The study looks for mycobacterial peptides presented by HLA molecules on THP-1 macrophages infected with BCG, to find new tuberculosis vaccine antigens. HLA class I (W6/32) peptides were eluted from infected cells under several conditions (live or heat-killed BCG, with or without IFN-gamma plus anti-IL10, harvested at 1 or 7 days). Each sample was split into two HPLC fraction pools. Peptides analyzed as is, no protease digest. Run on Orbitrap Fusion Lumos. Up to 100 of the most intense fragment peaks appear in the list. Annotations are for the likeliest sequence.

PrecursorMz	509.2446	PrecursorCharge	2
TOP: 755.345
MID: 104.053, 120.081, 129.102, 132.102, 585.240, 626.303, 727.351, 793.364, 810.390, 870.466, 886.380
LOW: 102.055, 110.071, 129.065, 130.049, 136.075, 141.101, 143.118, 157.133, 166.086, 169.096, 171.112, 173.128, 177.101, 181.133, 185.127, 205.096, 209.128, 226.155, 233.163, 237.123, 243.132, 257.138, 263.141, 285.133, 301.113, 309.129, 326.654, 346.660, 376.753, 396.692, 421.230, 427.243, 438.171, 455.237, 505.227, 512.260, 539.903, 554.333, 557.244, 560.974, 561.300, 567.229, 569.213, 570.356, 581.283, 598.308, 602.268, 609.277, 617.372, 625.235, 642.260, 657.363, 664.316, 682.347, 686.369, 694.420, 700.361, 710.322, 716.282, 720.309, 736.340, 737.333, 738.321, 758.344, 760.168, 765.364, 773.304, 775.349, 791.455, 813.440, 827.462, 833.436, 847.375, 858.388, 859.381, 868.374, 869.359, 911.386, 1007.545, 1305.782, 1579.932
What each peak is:
102.055: imm E
104.053: imm M
110.071: imm H
120.081: imm F
132.102: y1
143.118: a2
171.112: b2
257.138: FH-CO internal
263.141: y2
285.133: FH internal
301.113: GNE internal
309.129: HGN internal
427.243: a4
438.171: HGNE internal
455.237: b4
512.260: b5
598.308: a6
609.277: b6-NH3
626.303: b6
727.351: a7
737.333: b7-H2O
738.321: b7-NH3
755.345: b7
847.375: y7
858.388: a8
868.374: b8-H2O
869.359: b8-NH3
886.380: b8
Match: GLFHGNEML (99%)
Mods: none
Monoisotopic mass: 1016.4750 Da
Precursor mass error: -0.3 ppm
Share of listed intensity explained: 57%
Bond coverage: 6 of 8
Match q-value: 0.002
From protein: Phosphatidylinositol 4,5-bisphosphate 3-kinase catalytic subunit delta isoform (PIK3CD, O00329)
Protein positions: 346-354